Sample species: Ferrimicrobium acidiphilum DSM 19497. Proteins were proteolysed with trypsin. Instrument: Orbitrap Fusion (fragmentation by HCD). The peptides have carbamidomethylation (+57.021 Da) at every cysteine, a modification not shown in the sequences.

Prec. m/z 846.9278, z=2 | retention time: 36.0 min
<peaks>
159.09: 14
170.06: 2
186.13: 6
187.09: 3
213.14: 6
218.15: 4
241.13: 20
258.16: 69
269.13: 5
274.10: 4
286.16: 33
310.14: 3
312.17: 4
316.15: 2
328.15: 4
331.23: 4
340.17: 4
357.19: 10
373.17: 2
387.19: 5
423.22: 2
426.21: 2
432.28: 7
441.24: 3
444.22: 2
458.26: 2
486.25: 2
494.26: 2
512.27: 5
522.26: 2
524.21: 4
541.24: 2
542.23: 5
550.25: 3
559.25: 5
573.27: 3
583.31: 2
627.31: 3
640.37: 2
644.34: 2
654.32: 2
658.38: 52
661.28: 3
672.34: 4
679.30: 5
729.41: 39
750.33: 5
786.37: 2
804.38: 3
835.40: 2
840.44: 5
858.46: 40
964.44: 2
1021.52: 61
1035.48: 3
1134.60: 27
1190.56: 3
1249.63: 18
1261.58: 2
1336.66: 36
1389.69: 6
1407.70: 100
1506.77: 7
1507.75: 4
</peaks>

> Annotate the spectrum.
y2 +AK (218.15); y3 +L (331.23); y4 +T (432.28); y6 +PE (658.38); y7 +A (729.41); y8 +E (858.46); y9 +Y (1021.52); y10 +L (1134.60); y11 +D (1249.63); y12 +S (1336.66); y13 +A (1407.70); y14 +V (1506.77); b2 +WV (286.16); b3 +A (357.19); b4 +S (444.22); b5 +D (559.25); b6 +L (672.34); b7 +Y (835.40); b8 +E (964.44); b9 +A (1035.48); b11 +PE (1261.58); y6-H2O (640.37); y8-H2O (840.44); y13-H2O (1389.69); b4-H2O (426.21); b5-H2O (541.24); b6-H2O (654.32); a2 (258.16); a6 (644.34); internal ASD (274.10); internal PET-H2O (310.14); internal SDL (316.15); internal PET (328.15); internal VASD (373.17); internal ASDL (387.19); internal PETL (441.24); internal PETLA (512.27); imm. W (159.09)

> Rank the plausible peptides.
WVASDLYEAPETLAK
Certainty: near certain

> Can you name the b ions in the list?
b2, b3, b4, b5, b6, b7, b8, b9 and b11.